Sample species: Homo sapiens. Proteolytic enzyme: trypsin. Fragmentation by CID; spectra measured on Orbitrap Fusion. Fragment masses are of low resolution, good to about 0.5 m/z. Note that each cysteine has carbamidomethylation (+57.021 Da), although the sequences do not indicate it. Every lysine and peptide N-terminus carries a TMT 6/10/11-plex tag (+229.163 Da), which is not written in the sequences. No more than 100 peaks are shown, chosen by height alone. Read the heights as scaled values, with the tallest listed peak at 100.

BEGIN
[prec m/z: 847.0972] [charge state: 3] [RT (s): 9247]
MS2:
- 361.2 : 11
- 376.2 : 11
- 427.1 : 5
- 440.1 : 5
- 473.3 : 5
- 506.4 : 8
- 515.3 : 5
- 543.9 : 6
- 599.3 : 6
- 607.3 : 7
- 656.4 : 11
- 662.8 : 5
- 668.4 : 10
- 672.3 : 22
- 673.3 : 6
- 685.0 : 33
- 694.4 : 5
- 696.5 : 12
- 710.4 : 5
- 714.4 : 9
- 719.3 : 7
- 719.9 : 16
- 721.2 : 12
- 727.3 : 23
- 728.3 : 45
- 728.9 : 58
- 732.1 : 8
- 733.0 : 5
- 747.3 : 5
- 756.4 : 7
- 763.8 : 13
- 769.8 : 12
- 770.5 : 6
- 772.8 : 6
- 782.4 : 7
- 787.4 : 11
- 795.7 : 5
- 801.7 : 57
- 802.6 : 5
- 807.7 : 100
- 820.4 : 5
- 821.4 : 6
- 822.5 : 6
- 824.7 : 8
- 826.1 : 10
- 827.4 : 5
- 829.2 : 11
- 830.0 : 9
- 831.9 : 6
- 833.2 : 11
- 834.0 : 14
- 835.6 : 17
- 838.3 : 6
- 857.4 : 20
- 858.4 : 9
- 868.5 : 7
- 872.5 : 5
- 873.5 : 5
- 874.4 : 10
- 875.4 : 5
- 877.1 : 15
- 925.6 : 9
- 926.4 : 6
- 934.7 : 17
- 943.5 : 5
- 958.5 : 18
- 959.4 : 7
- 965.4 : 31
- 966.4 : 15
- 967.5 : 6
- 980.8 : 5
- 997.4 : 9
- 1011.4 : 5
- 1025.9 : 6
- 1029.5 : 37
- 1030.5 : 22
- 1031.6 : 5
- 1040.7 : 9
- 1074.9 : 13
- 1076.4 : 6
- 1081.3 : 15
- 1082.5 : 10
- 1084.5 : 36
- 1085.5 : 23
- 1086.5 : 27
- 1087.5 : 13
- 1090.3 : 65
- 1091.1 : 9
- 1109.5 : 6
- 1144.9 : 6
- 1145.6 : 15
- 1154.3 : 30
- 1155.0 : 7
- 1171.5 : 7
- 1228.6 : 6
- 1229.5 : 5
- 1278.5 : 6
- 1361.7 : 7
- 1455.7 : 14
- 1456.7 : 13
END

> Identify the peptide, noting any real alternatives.
YTLSYTAGPQGSPLSDPDVQIT
ID confidence: confident

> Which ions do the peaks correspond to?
[(361.2, "y3"), (672.3, "y6"), (787.4, "y7"), (874.4, "y8"), (1084.5, "y10"), (1171.5, "y11"), (1228.6, "y12"), (607.3, "b3"), (694.4, "b4"), (857.4, "b5"), (958.5, "b6"), (1029.5, "b7"), (1086.5, "b8"), (656.4, "b10²⁺"), (685.0, "b11²⁺"), (1455.7, "b12"), (728.3, "b12²⁺"), (877.1, "b15²⁺"), (934.7, "b16²⁺"), (1040.7, "b18²⁺"), (1090.3, "b19²⁺"), (1154.3, "b20²⁺"), (925.6, "b16-H2O²⁺"), (673.3, "y6 13C"), (858.4, "b5 13C"), (875.4, "y8 13C"), (959.4, "b6 13C"), (1030.5, "b7 13C"), (1085.5, "y10 13C"), (1087.5, "b8 13C"), (1229.5, "y12 13C"), (1456.7, "b12 13C")]

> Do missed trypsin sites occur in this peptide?
Zero.

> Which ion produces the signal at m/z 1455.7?
The annotation at m/z 1455.7 is b12, which stands for the first 12 residues (YTLSYTAGPQGS), charge 1+.